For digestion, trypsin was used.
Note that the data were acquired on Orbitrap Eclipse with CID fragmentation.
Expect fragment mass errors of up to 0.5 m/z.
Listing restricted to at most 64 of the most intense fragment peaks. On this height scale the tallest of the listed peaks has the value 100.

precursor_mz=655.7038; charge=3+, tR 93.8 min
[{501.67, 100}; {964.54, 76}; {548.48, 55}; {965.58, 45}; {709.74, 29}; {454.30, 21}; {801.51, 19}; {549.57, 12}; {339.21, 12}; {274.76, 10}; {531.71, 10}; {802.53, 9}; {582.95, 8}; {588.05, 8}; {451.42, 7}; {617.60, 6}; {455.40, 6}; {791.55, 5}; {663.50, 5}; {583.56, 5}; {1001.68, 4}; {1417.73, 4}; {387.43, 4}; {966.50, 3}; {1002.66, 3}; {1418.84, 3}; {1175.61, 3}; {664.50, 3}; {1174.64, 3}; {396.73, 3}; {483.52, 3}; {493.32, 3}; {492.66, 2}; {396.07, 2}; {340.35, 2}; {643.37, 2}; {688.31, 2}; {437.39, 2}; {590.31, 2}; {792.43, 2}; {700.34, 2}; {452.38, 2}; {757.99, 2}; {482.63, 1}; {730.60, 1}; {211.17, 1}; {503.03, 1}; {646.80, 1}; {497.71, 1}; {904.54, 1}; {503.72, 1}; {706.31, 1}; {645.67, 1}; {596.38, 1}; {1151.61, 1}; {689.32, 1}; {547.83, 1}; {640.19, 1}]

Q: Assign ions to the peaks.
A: 451.42 y1 +K[+304.2071]; 548.48 y2 +P; 274.76 y2(2+); 663.50 y3 +D; 791.55 y4 +Q; 1001.68 y6 +PL; 501.67 y6(2+); 582.95 y7(2+) +Y; 688.31 b3 +[+304.2071]-YGY; 801.51 b4 +I; 964.54 b5 +Y; 531.71 b6(2+) +P; 1174.64 b7 +L; 588.05 b7(2+); 1417.73 b9 +QD; 709.74 b9(2+); 452.38 y1 isotope; 549.57 y2 isotope; 664.50 y3 isotope; 689.32 b3 isotope; 792.43 y4 isotope; 802.53 b4 isotope; 965.58 b5 isotope; 1002.66 y6 isotope; 1418.84 b9 isotope

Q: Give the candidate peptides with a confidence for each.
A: [+304.2071]-YGYIYPLQDPK[+304.2071]
Chance of being right: 99%

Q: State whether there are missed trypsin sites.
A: No missed sites.

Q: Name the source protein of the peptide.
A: Regulator of G-protein signaling 9 (Rgs9, O54828), residues 80 to 90.

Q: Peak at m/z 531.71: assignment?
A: The identity of the m/z 531.71 peak is b6(2+): the first 6 residues (YGYIYP), charge 2+.